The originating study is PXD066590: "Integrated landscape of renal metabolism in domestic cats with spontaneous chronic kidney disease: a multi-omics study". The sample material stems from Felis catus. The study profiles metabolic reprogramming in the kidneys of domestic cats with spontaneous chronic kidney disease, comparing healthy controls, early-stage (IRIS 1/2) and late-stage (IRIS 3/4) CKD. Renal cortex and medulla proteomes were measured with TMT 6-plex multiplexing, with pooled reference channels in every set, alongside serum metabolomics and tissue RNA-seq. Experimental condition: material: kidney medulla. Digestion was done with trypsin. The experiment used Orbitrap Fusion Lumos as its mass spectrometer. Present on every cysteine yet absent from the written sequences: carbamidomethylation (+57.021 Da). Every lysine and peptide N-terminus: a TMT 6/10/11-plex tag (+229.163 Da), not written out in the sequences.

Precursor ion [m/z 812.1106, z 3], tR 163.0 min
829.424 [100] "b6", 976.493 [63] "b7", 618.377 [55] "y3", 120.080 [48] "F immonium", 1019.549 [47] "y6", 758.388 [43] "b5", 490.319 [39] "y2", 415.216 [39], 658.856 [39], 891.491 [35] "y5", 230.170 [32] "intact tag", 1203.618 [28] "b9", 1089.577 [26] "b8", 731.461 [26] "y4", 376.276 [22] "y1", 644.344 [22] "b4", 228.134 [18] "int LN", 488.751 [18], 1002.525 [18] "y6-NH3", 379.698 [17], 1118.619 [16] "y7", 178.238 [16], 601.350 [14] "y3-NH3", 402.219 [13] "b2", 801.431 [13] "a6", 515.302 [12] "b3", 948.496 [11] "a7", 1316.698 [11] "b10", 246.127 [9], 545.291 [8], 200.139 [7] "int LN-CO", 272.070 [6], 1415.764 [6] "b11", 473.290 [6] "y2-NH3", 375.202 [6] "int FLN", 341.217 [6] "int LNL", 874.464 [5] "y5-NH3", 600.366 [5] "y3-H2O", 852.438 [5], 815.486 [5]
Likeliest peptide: GDLENAFLNLVQCIQNK
ID confidence: 0.99
Next best: none in contention
Calculated monoisotopic mass: 2433.3092 Da; Precursor mass error: +0.3 ppm; Explained intensity: 82%; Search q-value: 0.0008; Measured neutral mass: 2433.310 Da; Residues the ladder does not order: G1-D2